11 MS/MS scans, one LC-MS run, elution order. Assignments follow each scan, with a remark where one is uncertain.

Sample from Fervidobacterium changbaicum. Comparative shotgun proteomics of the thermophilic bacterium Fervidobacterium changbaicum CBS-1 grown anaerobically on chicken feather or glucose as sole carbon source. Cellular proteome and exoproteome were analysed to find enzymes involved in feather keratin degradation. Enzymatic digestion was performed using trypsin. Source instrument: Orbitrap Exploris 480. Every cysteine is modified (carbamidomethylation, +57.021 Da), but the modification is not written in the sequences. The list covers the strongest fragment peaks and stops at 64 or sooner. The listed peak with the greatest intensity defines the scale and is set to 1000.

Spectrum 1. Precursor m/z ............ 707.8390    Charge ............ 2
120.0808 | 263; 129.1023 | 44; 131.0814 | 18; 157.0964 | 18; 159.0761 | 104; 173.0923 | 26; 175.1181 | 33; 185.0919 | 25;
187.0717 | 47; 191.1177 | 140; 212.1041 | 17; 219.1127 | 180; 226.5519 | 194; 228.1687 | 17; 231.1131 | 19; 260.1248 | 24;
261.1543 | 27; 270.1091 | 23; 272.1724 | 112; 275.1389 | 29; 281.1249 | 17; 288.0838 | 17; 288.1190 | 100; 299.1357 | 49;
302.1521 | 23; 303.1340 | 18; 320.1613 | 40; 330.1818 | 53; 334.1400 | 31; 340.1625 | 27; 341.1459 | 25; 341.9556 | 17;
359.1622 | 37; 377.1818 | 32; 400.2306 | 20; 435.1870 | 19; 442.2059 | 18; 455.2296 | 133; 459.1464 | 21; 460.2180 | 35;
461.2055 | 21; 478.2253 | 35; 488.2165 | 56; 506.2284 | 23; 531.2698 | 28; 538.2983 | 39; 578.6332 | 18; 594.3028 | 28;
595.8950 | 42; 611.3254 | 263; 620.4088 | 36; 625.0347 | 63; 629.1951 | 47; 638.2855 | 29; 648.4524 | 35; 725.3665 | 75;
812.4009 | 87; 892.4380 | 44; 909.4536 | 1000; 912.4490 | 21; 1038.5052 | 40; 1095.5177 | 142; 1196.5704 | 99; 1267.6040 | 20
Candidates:
- FATGEPSNPNQPR - 99%
Labelled peaks:
* 909.4536 = y8
* 611.3254 = y5
* 120.0808 = Imm-F
* 219.1127 = b2
* 1095.5177 = y10
* 191.1177 = a2
* 455.2296 = y8^2+
* 272.1724 = y2
* 159.0761 = int(TG)
* 288.1190 = int(TGE)
* 1196.5704 = y11
* 812.4009 = y7
* 725.3665 = y6
* 488.2165 = b5-18
* 299.1357 = int(PSN)
* 187.0717 = int(GE)
* 320.1613 = b3
* 1038.5052 = y9
* 175.1181 = y1
* 377.1818 = b4
* 638.2855 = int(PSNPNQ)
* 594.3028 = y5-17
* 340.1625 = int(PNQ)
* 173.0923 = int(AT)
* 185.0919 = int(PS)
* 302.1521 = b3-18
* 270.1091 = int(TGE-18)
* 506.2284 = b5
* 1267.6040 = y12
* 400.2306 = y3
* 131.0814 = int(TG-28)
* 157.0964 = int(PS-28)
* 212.1041 = int(NP)
* 281.1249 = int(PSN-18)

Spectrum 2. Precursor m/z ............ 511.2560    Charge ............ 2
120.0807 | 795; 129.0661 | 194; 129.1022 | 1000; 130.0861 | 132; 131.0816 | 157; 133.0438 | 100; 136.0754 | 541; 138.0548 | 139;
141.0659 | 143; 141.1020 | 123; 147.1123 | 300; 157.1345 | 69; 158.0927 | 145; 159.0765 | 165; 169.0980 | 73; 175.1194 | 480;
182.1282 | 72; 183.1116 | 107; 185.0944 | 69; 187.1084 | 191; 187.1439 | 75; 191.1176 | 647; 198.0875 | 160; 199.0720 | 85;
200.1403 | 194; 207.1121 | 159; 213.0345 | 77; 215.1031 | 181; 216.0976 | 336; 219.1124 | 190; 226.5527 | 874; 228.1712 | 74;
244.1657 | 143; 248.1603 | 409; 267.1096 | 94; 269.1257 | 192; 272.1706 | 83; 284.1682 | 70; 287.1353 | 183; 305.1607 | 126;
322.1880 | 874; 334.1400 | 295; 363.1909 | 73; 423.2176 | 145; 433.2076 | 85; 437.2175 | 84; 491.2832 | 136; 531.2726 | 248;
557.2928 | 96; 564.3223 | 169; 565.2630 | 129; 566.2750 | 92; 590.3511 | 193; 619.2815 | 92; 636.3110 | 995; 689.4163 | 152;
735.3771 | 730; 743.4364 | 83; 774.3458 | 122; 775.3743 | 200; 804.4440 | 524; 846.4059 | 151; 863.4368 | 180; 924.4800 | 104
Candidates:
- ASQVAQN[+0.9840]FR - 99%
Labelled peaks:
* 636.3110 = y5
* 322.1880 = y2
* 120.0807 = Imm-F
* 735.3771 = y6
* 175.1194 = y1
* 269.1257 = b3-18
* 287.1353 = b3
* 863.4368 = y7
* 159.0765 = b2
* 131.0816 = a2
* 846.4059 = y7-17
* 158.0927 = y1-17
* 141.0659 = b2-18
* 305.1607 = y2-17
* 619.2815 = y5-17
* 437.2175 = y3

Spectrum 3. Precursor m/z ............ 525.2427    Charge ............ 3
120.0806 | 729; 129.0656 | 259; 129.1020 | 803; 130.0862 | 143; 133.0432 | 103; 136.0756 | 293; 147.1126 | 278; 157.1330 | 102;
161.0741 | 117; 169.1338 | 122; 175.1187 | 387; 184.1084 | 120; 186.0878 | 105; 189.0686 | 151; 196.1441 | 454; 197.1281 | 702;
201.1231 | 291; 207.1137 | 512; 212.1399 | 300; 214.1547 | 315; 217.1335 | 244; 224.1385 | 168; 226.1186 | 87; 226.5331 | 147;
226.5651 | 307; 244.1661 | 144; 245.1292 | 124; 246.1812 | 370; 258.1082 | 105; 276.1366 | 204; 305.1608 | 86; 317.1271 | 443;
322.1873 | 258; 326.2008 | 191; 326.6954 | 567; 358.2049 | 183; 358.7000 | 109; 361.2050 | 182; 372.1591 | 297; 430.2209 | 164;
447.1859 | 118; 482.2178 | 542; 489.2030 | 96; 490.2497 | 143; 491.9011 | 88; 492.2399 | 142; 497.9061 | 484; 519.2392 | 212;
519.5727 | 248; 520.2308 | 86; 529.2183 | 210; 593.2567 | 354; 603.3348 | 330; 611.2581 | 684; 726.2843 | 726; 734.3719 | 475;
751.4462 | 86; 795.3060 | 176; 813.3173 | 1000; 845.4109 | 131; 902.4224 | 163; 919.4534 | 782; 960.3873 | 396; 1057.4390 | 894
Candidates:
- QIM[+15.9949]KPFSDECFR - 99%
Labelled peaks:
* 813.3173 = y6
* 1057.4390 = y8
* 120.0806 = Imm-F
* 726.2843 = y5
* 611.2581 = y4
* 482.2178 = y3
* 960.3873 = y7
* 175.1187 = y1
* 214.1547 = a2
* 372.1591 = b3-17
* 322.1873 = y2
* 519.5727 = prec-18^3+ isotope
* 519.2392 = prec-18^3+
* 529.2183 = y8^2+
* 795.3060 = y6-18
* 224.1385 = b2-18
* 447.1859 = int(PFSD)
* 133.0432 = Imm-C(cam)
* 305.1608 = y2-17

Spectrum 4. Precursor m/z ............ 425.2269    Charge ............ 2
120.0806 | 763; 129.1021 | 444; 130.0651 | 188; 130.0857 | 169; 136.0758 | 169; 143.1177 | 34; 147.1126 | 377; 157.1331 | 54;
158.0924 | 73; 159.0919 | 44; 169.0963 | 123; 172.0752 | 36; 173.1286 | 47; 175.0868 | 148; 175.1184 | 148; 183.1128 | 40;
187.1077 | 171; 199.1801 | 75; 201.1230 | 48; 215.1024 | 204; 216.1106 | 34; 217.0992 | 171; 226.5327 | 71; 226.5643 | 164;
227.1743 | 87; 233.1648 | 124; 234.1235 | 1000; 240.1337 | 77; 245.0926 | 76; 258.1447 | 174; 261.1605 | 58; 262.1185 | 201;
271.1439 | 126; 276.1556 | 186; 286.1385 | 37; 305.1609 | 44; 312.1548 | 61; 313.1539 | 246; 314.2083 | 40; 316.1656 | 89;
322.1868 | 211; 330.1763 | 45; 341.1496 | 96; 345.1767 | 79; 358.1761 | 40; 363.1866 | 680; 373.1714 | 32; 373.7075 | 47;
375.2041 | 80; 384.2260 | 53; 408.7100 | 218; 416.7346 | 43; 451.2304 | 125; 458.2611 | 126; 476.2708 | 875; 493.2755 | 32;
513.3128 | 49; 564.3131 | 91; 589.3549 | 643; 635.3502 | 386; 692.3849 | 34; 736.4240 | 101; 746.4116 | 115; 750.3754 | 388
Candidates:
- VDAIEFR - 99%
Labelled peaks:
* 120.0806 = Imm-F
* 750.3754 = y6
* 635.3502 = y5
* 322.1868 = y2
* 215.1024 = b2
* 258.1447 = a3
* 187.1077 = a2
* 175.1184 = y1
* 451.2304 = y3
* 564.3131 = y4
* 158.0924 = y1-17
* 305.1609 = y2-17
* 286.1385 = b3

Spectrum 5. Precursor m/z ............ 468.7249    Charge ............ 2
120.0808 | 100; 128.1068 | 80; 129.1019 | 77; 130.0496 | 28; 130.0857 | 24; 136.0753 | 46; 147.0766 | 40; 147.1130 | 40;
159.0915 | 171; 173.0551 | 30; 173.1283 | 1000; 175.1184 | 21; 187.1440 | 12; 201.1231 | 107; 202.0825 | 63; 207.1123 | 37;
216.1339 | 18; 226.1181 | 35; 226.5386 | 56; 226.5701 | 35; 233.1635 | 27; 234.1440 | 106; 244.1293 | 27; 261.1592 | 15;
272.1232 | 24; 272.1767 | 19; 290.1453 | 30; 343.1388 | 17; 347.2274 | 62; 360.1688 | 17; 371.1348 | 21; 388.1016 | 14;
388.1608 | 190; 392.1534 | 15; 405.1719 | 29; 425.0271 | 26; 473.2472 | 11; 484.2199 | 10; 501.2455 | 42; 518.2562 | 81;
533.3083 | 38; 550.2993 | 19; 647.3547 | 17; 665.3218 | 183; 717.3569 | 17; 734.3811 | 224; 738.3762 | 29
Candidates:
- DGVFLDRD - 80%
- something unlisted - 20%
Labelled peaks:
* 665.3218 = y5
* 120.0808 = Imm-F
* 518.2562 = y4
* 290.1453 = y2
* 173.0551 = b2
* 405.1719 = y3
* 244.1293 = a3
* 272.1232 = b3

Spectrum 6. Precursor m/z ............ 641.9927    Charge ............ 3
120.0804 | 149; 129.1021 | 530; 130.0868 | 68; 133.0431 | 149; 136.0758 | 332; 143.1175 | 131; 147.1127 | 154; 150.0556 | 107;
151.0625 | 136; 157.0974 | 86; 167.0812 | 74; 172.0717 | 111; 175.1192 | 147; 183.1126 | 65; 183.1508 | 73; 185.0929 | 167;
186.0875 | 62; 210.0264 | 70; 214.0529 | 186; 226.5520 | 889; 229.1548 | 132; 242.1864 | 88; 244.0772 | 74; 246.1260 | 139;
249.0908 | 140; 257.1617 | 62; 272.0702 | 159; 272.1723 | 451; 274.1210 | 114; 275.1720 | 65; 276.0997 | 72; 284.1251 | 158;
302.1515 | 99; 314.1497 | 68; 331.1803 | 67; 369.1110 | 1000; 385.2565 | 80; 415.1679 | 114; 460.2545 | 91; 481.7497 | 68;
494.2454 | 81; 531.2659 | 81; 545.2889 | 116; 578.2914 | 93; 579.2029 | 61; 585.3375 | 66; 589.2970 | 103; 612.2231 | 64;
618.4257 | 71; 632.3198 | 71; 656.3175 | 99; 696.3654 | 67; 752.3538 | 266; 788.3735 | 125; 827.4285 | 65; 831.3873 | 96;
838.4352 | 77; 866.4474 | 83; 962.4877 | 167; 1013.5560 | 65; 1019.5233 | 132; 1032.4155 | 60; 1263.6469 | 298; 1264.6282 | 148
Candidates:
- TM[+15.9949]GNLKPFGPLYENAQK - 50%
- TM[+15.9949]GNLKPFGPIYENAQK - 50%
These differ only by I and L, which have the same mass.
Labelled peaks for the first candidate:
* 129.1021 = y1-18
* 136.0758 = Imm-Y
* 1263.6469 = y11
* 752.3538 = y6
* 962.4877 = b9
* 185.0929 = b2-64
* 147.1127 = y1
* 120.0804 = Imm-F
* 249.0908 = b2
* 1019.5233 = y9
* 589.2970 = y5
* 302.1515 = int(PFG)
* 578.2914 = b11-17^2+
* 460.2545 = y4
* 838.4352 = y15^2+
* 632.3198 = y11^2+
* 481.7497 = b9^2+
* 130.0868 = y1-17
* 696.3654 = y12^2+
* 275.1720 = y2
* 257.1617 = y2-18

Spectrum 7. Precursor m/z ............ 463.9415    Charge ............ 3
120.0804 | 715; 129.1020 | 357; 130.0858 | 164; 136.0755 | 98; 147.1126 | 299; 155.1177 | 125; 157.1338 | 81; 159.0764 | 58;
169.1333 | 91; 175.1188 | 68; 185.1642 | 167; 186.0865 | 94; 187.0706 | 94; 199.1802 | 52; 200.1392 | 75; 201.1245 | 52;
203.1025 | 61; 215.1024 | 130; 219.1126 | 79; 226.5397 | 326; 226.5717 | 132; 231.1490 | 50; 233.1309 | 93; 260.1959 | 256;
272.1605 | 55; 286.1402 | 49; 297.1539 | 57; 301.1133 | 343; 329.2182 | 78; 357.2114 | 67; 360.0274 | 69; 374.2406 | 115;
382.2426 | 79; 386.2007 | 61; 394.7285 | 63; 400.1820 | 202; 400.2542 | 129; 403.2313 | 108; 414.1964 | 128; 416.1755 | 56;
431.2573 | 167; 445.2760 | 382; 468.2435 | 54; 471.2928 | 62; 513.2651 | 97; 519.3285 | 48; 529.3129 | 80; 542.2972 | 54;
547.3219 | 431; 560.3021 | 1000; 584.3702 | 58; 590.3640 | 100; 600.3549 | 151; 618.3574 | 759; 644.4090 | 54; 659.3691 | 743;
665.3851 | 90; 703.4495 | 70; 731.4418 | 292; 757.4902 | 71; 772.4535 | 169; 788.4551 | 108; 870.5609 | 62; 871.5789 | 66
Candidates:
- KSIAFALVDANIK - 99%
Labelled peaks:
* 560.3021 = y5
* 618.3574 = b6
* 659.3691 = y6
* 120.0804 = Imm-F
* 547.3219 = b5
* 445.2760 = y4
* 129.1020 = y1-18
* 301.1133 = int(DAN)
* 147.1126 = y1
* 731.4418 = b7
* 260.1959 = y2
* 400.1820 = int(VDAN)
* 772.4535 = y7
* 130.0858 = y1-17
* 215.1024 = int(VD)
* 400.2542 = b4
* 414.1964 = int(DANI)
* 374.2406 = y3
* 403.2313 = int(IAFA)
* 590.3640 = a6
* 187.0706 = int(DA)
* 186.0865 = int(AN)
* 529.3129 = b5-18
* 382.2426 = b4-18
* 219.1126 = int(AF)
* 329.2182 = b3
* 703.4495 = a7
* 357.2114 = y3-17
* 159.0764 = int(DA-28)
* 272.1605 = int(SIA)
* 542.2972 = y5-18
* 201.1245 = int(SI)
* 286.1402 = int(VDA)
* 519.3285 = a5

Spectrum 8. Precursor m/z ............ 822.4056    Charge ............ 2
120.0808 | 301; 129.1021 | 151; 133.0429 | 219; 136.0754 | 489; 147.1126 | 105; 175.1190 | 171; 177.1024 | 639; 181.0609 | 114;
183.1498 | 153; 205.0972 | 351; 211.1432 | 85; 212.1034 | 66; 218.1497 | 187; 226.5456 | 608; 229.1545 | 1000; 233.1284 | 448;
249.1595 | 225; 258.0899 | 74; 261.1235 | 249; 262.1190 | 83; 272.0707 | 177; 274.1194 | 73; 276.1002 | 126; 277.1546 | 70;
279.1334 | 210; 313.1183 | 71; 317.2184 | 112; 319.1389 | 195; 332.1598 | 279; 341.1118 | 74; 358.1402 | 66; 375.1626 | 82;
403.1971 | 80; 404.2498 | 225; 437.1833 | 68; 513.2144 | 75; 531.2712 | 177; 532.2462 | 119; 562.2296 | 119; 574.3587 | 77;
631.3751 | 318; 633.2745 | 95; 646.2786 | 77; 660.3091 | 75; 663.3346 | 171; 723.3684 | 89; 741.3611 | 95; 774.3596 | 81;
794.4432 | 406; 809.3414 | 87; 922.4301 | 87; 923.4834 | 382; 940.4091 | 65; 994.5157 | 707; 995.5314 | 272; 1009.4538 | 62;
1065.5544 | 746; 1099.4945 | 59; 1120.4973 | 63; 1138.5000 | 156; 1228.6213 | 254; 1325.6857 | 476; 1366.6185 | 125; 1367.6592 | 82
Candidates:
- GFNPYAAEYGGISVAK - 99%
Labelled peaks:
* 1065.5544 = y11
* 994.5157 = y10
* 177.1024 = a2
* 136.0754 = Imm-Y
* 1325.6857 = y13
* 233.1284 = int(PY-28)
* 794.4432 = y8
* 923.4834 = y9
* 205.0972 = b2
* 631.3751 = y7
* 120.0808 = Imm-F
* 332.1598 = int(PYA)
* 1228.6213 = y12
* 261.1235 = int(PY)
* 404.2498 = y4
* 319.1389 = b3
* 218.1497 = y2
* 663.3346 = y13^2+
* 129.1021 = y1-18
* 562.2296 = b5-17
* 317.2184 = y3
* 147.1126 = y1
* 633.2745 = b6-17
* 262.1190 = int(FN)
* 403.1971 = int(PYAA)
* 574.3587 = y6
* 212.1034 = int(NP)

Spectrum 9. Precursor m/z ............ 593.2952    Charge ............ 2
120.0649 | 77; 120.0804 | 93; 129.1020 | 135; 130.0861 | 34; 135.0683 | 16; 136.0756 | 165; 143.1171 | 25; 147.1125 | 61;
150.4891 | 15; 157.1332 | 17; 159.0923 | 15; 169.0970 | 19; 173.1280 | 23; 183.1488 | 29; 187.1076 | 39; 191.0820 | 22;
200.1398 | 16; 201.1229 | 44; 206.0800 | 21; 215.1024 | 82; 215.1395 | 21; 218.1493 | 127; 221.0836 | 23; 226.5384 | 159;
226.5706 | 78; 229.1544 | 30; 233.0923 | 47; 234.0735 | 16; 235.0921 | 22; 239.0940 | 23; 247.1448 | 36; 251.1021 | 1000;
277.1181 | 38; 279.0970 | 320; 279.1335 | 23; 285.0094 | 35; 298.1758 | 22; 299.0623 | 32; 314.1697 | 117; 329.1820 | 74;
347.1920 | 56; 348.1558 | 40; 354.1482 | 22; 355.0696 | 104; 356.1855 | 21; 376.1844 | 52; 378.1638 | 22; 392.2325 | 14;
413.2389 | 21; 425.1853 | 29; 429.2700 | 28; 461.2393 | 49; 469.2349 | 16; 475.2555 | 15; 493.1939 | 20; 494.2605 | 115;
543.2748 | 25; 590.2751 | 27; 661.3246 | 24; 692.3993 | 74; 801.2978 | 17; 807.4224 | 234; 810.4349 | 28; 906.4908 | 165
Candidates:
- DYVDVVFEAK picked at isotope +1 - 99%
Labelled peaks:
* 251.1021 = a2
* 279.0970 = b2
* 807.4224 = y7
* 906.4908 = y8
* 136.0756 = Imm-Y
* 129.1020 = y1-18
* 218.1493 = y2
* 314.1697 = int(VDV)
* 494.2605 = y4
* 120.0804 = Imm-F
* 215.1024 = int(VD)
* 329.1820 = y3-18
* 692.3993 = y6
* 147.1125 = y1
* 347.1920 = y3
* 376.1844 = int(VFE)
* 461.2393 = int(DVVF)
* 201.1229 = y2-17
* 348.1558 = int(FEA)
* 187.1076 = int(VD-28)
* 277.1181 = int(FE)
* 247.1448 = int(VF)
* 130.0861 = y1-17
* 378.1638 = b3
* 413.2389 = int(VDVV)
* 493.1939 = b4
* 200.1398 = y2-18
* 475.2555 = int(VVFE)

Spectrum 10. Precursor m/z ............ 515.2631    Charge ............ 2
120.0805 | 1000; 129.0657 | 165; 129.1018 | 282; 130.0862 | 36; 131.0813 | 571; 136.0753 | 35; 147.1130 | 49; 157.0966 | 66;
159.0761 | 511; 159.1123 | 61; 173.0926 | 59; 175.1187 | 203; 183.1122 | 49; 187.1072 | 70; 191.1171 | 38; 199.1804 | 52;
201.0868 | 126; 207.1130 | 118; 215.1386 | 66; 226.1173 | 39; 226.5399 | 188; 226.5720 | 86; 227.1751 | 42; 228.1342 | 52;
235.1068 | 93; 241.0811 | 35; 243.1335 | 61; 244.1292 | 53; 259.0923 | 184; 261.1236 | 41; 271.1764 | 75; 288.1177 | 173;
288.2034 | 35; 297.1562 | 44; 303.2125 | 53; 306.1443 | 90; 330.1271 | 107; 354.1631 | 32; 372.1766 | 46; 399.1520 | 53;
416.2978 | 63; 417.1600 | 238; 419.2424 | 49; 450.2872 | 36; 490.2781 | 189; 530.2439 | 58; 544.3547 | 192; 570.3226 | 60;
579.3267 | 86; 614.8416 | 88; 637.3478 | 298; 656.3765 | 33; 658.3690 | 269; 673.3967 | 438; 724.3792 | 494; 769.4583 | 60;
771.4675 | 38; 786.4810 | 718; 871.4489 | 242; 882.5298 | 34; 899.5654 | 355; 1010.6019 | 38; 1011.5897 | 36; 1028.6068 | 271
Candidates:
- SAFSFAMIR - 99%
Labelled peaks:
* 120.0805 = Imm-F
* 131.0813 = a2
* 159.0761 = b2
* 724.3792 = y6
* 637.3478 = y5
* 871.4489 = y7
* 175.1187 = y1
* 490.2781 = y4
* 306.1443 = b3
* 271.1764 = y2-17
* 419.2424 = y3
* 288.2034 = y2

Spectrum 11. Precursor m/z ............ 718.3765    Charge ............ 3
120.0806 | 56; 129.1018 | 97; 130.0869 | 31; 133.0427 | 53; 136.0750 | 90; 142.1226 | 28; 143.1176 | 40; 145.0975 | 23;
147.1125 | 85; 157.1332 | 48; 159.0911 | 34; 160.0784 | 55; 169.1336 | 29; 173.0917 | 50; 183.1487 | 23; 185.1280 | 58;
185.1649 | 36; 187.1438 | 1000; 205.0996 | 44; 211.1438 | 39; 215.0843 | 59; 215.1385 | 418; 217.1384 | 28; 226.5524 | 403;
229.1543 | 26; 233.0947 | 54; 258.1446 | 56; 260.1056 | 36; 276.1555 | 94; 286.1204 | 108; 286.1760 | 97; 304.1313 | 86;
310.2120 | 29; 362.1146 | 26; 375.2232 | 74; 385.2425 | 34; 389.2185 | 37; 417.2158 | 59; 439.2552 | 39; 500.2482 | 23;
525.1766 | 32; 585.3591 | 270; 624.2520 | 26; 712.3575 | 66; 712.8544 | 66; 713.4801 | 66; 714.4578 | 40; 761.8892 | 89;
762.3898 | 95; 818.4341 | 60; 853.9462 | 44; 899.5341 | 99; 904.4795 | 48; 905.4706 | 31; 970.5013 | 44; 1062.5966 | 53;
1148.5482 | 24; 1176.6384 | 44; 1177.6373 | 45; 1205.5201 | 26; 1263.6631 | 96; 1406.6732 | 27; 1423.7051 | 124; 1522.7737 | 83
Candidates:
- TLMTAIVCSNYWKPIVEK - 99%
Labelled peaks:
* 187.1438 = a2
* 215.1385 = b2
* 585.3591 = y5
* 1423.7051 = y11
* 286.1204 = int(MTA-18)
* 899.5341 = y7
* 286.1760 = int(TAI)
* 129.1018 = y1-18
* 1263.6631 = y10
* 762.3898 = y12^2+ isotope
* 276.1555 = y2
* 136.0750 = Imm-Y
* 761.8892 = y12^2+
* 304.1313 = int(MTA)
* 147.1125 = y1
* 1522.7737 = y12
* 375.2232 = y3
* 712.8544 = y11^2+ isotope
* 712.3575 = y11^2+
* 818.4341 = y13^2+
* 417.2158 = int(LMTA)
* 215.0843 = int(MT-18)
* 185.1280 = int(AI)
* 258.1446 = y2-18
* 233.0947 = int(MT)
* 1062.5966 = y8
* 133.0427 = Imm-C(cam)
* 173.0917 = int(TA)
* 904.4795 = y15^2+
* 157.1332 = int(AI-28)
* 1177.6373 = y9 isotope
* 853.9462 = y14^2+
* 1176.6384 = y9
* 205.0996 = int(MT-28)
* 211.1438 = int(PI)
* 439.2552 = int(PIVE)
* 260.1056 = int(VC)
* 385.2425 = int(TAIV)
* 159.0911 = Imm-W
* 525.1766 = int(CSNY)
* 130.0869 = y1-17
* 310.2120 = int(PIV)
* 1406.6732 = y11-17
* 362.1146 = int(CSN)
* 500.2482 = b5-18
* 145.0975 = int(TA-28)
* 183.1487 = int(PI-28)